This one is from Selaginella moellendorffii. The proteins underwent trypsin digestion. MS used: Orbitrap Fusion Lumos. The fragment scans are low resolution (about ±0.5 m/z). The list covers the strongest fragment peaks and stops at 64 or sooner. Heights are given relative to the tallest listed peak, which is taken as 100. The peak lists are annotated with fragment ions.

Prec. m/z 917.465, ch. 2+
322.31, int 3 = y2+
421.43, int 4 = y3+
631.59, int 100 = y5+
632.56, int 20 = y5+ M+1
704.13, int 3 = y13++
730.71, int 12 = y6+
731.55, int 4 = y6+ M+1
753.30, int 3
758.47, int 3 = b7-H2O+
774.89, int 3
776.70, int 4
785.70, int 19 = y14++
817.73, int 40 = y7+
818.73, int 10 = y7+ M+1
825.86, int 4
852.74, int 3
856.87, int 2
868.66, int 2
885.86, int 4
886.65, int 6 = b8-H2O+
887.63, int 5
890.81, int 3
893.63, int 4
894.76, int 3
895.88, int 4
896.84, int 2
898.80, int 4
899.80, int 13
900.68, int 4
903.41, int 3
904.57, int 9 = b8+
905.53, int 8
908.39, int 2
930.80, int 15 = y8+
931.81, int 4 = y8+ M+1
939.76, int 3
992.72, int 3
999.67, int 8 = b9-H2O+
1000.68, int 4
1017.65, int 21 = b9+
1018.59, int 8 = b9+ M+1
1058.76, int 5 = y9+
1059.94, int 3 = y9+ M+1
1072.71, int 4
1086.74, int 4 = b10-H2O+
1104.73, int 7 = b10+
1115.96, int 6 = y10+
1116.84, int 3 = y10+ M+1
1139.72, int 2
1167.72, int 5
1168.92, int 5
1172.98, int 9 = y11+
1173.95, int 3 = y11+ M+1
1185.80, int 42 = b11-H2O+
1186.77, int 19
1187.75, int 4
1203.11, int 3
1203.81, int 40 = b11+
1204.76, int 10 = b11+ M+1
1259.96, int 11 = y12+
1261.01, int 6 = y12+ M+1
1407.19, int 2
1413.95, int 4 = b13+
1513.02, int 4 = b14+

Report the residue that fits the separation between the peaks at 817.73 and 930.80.
Spacing 113.07 -> leucine or isoleucine (L/I), residue mass 113.08.

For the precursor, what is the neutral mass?
Taking the proton mass 1.00728 off the m/z and then multiplying by 2 gives 1832.915 Da.

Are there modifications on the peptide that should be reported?
Yes, as follows: oxidation on M4.

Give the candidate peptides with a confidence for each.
{"TYYM[Oxidation]SGGQISVPIVFR": 0.99}

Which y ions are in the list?
y2, y3, y5, y6, y7, y8, y9, y10, y11, y12, y13 and y14.

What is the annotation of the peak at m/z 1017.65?
The ion b9+ gives the peak at m/z 1017.65; it corresponds to the first 9 residues (TYYMSGGQI), charge 1+.

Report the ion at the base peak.
The peak at m/z 631.59 is y5+: the last 5 residues (PIVFR), charge 1+.